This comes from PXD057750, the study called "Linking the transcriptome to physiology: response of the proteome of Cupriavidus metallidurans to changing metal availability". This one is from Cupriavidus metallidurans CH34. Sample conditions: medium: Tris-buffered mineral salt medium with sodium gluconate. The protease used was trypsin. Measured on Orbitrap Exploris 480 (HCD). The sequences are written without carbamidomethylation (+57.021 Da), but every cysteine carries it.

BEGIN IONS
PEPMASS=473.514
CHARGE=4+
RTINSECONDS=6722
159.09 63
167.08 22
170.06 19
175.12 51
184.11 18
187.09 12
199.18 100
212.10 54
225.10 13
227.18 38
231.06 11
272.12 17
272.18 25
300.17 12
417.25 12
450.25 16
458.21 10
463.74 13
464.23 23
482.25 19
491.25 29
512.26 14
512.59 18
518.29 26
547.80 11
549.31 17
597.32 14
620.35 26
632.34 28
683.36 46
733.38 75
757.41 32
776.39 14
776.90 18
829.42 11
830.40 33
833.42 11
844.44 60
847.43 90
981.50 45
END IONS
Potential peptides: {"LLLWGDVIHSHAVQFR": 0.99}
Monoisotopic mass: 1890.0264 Da
Matched intensity: 56%
Source protein: Metallo-beta-lactamase putative exported protein (Rmet_5335, Q1LCD2)
Residues: 269-284
Measured neutral mass: 1890.027 Da
Residues whose order the peaks leave open: G5-V7, Q14-F15
Fragment ions: imm(W) = 159.09, y1 = 175.12, a2 = 199.18, int HS = 225.10, b2 = 227.18, int GDV = 272.12, int LW-CO = 272.18, int LW = 300.17, y3 = 450.25, y8-H2O++ = 482.25, y8++ = 491.25, y9++ = 547.80, y4 = 549.31, y5 = 620.35, y12++ = 683.36, y6 = 757.41, y13++ = 776.39, y13++ iso1 = 776.90, y7 = 844.44, y8 = 981.50